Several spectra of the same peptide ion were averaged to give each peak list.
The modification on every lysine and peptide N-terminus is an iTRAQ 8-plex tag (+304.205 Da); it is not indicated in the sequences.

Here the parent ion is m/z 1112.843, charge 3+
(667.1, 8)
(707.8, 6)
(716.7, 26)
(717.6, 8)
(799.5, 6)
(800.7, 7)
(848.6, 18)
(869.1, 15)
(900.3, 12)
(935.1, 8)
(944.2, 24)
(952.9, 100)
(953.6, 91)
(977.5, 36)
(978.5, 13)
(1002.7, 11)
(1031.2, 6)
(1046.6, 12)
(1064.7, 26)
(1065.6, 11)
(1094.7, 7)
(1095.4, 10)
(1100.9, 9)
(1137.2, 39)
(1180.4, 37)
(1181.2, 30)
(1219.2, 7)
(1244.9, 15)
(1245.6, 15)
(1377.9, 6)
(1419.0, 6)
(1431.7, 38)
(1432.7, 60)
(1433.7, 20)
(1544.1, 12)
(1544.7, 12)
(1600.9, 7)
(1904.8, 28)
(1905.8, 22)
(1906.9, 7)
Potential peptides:
1) SANATVESPN(+0.98)GVPASTSDTDTETDTTSYGR 90%
Mods: deamidation on N10 | Calculated mass: 3335.5068 Da | Intensity explained: 66% | Backbone bonds with an ion: 11 of 29 | Protein match: Magnesium-chelatase subunit ChlD, chloroplastic (CHLD, Q9SJE1) | Protein positions: 51-80 | Organism: Arabidopsis thaliana | Order taken from the database: S1-V6, P9-N10, P13-A14, S15-T19, D20-E22, D24-T25, T26-R30
Labelled peaks:
(667.1, 8) "?"
(707.8, 6) "?"
(716.7, 26) "?"
(717.6, 8) "?"
(799.5, 6) "y7"
(800.7, 7) "?"
(848.6, 18) "b6"
(869.1, 15) "y16^2+"
(900.3, 12) "y8"
(935.1, 8) "?"
(944.2, 24) "?"
(952.9, 100) "y18^2+"
(953.6, 91) "?"
(977.5, 36) "b7"
(978.5, 13) "b7 iso1"
(1002.7, 11) "y19^2+"
(1031.2, 6) "y20^2+"
(1046.6, 12) "b19^2+ or b8-H2O"
(1064.7, 26) "b8"
(1065.6, 11) "b8 iso1"
(1094.7, 7) "?"
(1095.4, 10) "b20-H2O^2+ or b20-NH3^2+"
(1100.9, 9) "?"
(1137.2, 39) "y22^2+"
(1180.4, 37) "y23^2+"
(1181.2, 30) "?"
(1219.2, 7) "b22^2+"
(1244.9, 15) "y24^2+"
(1245.6, 15) "y11"
(1377.9, 6) "b25^2+"
(1419.0, 6) "b26-H2O^2+"
(1431.7, 38) "?"
(1432.7, 60) "b12"
(1433.7, 20) "b12 iso1"
(1544.1, 12) "b28-H2O^2+"
(1544.7, 12) "?"
(1600.9, 7) "b14"
(1904.8, 28) "y18"
(1905.8, 22) "y18 iso1"
(1906.9, 7) "?"

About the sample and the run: Origin (species): Arabidopsis thaliana. Ions fragmented via CID. The fragment scans are low resolution (about ±0.5 m/z).